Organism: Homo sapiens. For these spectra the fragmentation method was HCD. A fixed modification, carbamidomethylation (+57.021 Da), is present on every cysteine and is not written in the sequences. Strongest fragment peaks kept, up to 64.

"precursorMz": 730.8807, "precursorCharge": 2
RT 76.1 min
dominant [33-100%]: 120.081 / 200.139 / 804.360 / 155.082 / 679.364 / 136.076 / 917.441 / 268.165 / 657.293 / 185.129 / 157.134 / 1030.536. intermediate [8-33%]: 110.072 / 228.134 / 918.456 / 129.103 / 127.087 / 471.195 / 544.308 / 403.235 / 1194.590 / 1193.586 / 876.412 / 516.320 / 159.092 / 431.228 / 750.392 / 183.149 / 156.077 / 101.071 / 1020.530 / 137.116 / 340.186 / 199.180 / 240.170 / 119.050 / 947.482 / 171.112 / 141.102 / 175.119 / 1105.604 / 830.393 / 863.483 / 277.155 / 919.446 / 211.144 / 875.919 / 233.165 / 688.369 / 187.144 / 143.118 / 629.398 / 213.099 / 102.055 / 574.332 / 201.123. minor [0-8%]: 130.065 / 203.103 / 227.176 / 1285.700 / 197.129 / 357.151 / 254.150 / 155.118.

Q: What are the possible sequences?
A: GPLYLLFSVNGSGH
Posterior probability: 0.99

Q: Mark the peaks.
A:
mz,ion
156.077,y1
213.099,y2
357.151,y4
471.195,y5
657.293,y7
804.360,y8
917.441,y9
1030.536,y10
1193.586,y11
155.082,b2
268.165,b3
431.228,b4
544.308,b5
127.087,a2
240.170,a3
403.235,a4
516.320,a5
183.149,int. PL-CO
199.180,int. LL-CO
211.144,int. PL
227.176,int. LL
277.155,int. LY
110.072,imm(H)
120.081,imm(F)
136.076,imm(Y)
1194.590,y11 M+1

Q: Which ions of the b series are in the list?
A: b2, b3, b4 and b5.

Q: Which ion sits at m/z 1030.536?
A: It is y10 at m/z 1030.536: the last 10 residues (LLFSVNGSGH), charge 1+.

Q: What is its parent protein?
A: YTH domain-containing family protein 3 (YTHDF3, Q7Z739), residues 459 to 472.

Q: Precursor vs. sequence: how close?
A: The theoretical value, m/z 730.8803, yields a relative error of +0.6 ppm.